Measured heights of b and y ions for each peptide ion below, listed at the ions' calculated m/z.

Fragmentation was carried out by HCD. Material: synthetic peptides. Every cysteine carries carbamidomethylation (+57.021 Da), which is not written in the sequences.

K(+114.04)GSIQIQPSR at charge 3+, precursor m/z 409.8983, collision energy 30
175.119 ... 150 [y1]
180.106 ... 60 [y3++]
262.151 ... 60 [y2]
300.167 ... 60 [b2]
300.677 ... 20 [y5++]
314.674 ... 40 [b5++]
359.204 ... 999 [y3]
387.199 ... 150 [b3]
487.262 ... 260 [y4]
500.283 ... 270 [b4]
600.346 ... 240 [y5]
628.341 ... 410 [b5]
728.405 ... 20 [y6]
741.425 ... 80 [b6]

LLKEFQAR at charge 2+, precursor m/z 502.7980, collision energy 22
175.119 ... 20 [y1]
227.175 ... 150 [b2]
246.156 ... 20 [y2]
355.270 ... 40 [b3]
374.215 ... 30 [y3]
389.714 ... 999 [y6++]
446.256 ... 290 [y7++]
484.313 ... 90 [b4]
521.283 ... 190 [y4]
631.381 ... 20 [b5]
650.326 ... 410 [y5]
778.421 ... 390 [y6]
830.477 ... 10 [b7]
891.505 ... 20 [y7]

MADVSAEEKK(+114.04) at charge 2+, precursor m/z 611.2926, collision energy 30
203.085 ... 190 [b2]
261.156 ... 40 [y1]
318.112 ... 649 [b3]
389.251 ... 130 [y2]
403.206 ... 60 [y6++]
417.180 ... 100 [b4]
510.254 ... 50 [y8++]
518.293 ... 110 [y3]
647.336 ... 140 [y4]
718.373 ... 280 [y5]
805.405 ... 999 [y6]
904.473 ... 200 [y7]
1019.500 ... 400 [y8]
1090.537 ... 120 [y9]

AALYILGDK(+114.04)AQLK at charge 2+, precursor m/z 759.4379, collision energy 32
143.081 ... 40 [b2]
147.113 ... 70 [y1]
256.166 ... 559 [b3]
260.197 ... 40 [y2]
388.255 ... 60 [y3]
419.229 ... 460 [b4]
459.293 ... 90 [y4]
493.785 ... 60 [y8++]
532.313 ... 210 [b5]
631.859 ... 30 [y10++]
645.397 ... 40 [b6]
688.401 ... 30 [y11++]
701.430 ... 180 [y5]
702.419 ... 60 [b7]
816.457 ... 120 [y6]
817.445 ... 30 [b8]
873.479 ... 989 [y7]
986.563 ... 999 [y8]
1099.647 ... 490 [y9]
1262.710 ... 210 [y10]

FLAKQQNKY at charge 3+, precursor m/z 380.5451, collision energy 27
182.081 ... 130 [y1]
261.160 ... 90 [b2]
310.176 ... 70 [y2]
358.708 ... 40 [b6++]
404.719 ... 220 [y6++]
424.219 ... 60 [y3]
440.238 ... 999 [y7++]
496.780 ... 500 [y8++]
552.278 ... 50 [y4]
680.336 ... 170 [y5]
716.409 ... 50 [b6]
808.431 ... 80 [y6]
879.468 ... 30 [y7]

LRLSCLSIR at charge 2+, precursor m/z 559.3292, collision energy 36
175.119 ... 799 [y1]
270.192 ... 170 [b2]
288.203 ... 70 [y2]
315.673 ... 40 [b5++]
372.215 ... 20 [b6++]
375.235 ... 100 [y3]
383.277 ... 20 [b3]
415.731 ... 70 [b7++]
470.309 ... 60 [b4]
488.319 ... 80 [y4]
502.787 ... 120 [y8++]
630.339 ... 210 [b5]
648.350 ... 170 [y5]
735.382 ... 569 [y6]
743.423 ... 200 [b6]
830.455 ... 539 [b7]
848.466 ... 999 [y7]
943.539 ... 170 [b8]